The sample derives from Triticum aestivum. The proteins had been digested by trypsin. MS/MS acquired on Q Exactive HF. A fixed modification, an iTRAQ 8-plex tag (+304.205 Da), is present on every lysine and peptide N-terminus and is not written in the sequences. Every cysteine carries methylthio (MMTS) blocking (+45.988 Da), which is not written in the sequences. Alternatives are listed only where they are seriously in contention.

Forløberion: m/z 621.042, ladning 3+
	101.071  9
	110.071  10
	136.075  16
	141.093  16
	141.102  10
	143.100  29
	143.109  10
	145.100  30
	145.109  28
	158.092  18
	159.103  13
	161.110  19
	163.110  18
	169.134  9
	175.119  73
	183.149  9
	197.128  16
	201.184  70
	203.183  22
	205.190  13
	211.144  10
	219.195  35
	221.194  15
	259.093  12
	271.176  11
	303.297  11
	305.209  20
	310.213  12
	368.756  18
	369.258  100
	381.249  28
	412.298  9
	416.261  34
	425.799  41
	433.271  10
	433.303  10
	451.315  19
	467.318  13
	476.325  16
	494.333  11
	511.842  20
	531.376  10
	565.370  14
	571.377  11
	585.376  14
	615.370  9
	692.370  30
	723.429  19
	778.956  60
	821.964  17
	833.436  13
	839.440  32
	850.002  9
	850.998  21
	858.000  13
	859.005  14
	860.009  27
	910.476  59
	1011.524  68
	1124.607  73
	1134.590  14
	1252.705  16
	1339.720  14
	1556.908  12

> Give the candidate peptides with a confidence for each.
KLTAFFEQLR
Estimated confidence: 99%
Also possible: none

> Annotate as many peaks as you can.
  175.119 y1
  416.261 y3
  692.370 y5
  839.440 y6
  910.476 y7
  1011.524 y8
  1124.607 y9
  369.258 b1^2
  425.799 b2^2
  476.325 b3^2
  511.842 b4^2
  585.376 b5^2
  723.429 b7^2
  158.092 y1-17
  271.176 y2-17
  467.318 b3-18^2
  615.370 prec-17^3
  101.071 immonium Q
  305.209 whole tag

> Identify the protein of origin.
valine--tRNA ligase (TRAES_3BF173900050CFD_c1, A0A077RX20), residues 946 to 955; number of other genes with the same peptide: 4.

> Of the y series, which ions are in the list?
y1, y3, y5, y6, y7, y8 and y9.

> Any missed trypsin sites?
Uncut after K1; total 1.